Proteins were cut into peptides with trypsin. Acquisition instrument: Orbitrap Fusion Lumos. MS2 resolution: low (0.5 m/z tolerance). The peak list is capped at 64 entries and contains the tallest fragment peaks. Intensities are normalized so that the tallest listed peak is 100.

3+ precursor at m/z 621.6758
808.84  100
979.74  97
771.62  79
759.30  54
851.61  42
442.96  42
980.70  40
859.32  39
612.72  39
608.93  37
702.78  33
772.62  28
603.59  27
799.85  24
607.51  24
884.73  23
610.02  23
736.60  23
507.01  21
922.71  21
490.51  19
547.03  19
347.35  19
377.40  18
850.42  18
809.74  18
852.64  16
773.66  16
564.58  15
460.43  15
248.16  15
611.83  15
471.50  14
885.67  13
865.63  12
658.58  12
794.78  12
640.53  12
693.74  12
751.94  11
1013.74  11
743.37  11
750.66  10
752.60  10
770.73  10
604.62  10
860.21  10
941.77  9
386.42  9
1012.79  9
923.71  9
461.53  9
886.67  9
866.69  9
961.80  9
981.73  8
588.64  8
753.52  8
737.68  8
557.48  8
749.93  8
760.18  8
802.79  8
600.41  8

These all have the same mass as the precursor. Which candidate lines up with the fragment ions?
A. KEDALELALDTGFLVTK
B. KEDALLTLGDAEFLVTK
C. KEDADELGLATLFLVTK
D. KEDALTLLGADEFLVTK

D. Matched b and y ions: 11 for A, 22 for B, 9 for C and 27 for D.

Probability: 99%
What each peak is: 347.35 y3, 386.42 b7++, 442.96 b8++, 460.43 y4, 471.50 b9++, 490.51 y9++, 507.01 b10++, 547.03 y10++, 557.48 b5, 564.58 b11++, 603.59 y11++, 607.51 y5, 640.53 b6-H2O, 658.58 b6, 702.78 b13++, 736.60 y6, 737.68 y6 isotope, 759.30 b14++, 771.62 b7, 772.62 b7 isotope, 808.84 b15++, 851.61 y7, 852.64 y7 isotope, 859.32 b16++, 884.73 b8, 885.67 b8 isotope, 922.71 y8, 941.77 b9, 979.74 y9, 980.70 y9 isotope, 1012.79 b10